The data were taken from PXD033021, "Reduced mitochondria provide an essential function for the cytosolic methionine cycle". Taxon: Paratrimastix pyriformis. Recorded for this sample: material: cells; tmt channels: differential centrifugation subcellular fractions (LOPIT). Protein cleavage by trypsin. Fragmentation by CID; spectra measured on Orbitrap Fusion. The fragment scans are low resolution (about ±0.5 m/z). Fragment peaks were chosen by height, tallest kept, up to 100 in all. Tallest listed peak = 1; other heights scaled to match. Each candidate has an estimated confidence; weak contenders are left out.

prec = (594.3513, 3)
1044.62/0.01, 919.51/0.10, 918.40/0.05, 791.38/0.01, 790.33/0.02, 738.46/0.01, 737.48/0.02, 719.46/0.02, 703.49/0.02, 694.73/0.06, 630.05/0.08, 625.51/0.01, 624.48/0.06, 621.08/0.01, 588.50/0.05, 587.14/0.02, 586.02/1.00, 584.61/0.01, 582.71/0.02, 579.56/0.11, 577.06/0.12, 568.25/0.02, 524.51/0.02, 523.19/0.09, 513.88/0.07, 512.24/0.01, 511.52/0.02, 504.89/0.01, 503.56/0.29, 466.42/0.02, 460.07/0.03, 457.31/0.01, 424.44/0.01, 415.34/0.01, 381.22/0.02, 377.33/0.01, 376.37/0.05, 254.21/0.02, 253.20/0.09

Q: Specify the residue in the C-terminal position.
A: That is lysine (K).

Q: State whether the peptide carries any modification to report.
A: Yes, this peptide has a TMT 6/10/11-plex tag on the N-terminus and a TMT 6/10/11-plex tag on K11.

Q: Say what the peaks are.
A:
y(1) 376.37
y(1) isotope 377.33
b(2) 503.56
b(7)-H2O 2+ 513.88
b(7) 2+ or y(2) 523.19
b(8) 2+ 579.56
p-H2O 3+ 588.50
y(3) 624.48
y(3) isotope 625.51
b(9) 2+ 630.05
b(10)-H2O 2+ 694.73
y(6)-H2O 919.51

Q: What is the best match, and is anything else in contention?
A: (+229.16)-SWVQNSLLTFK(+229.16) (0.99)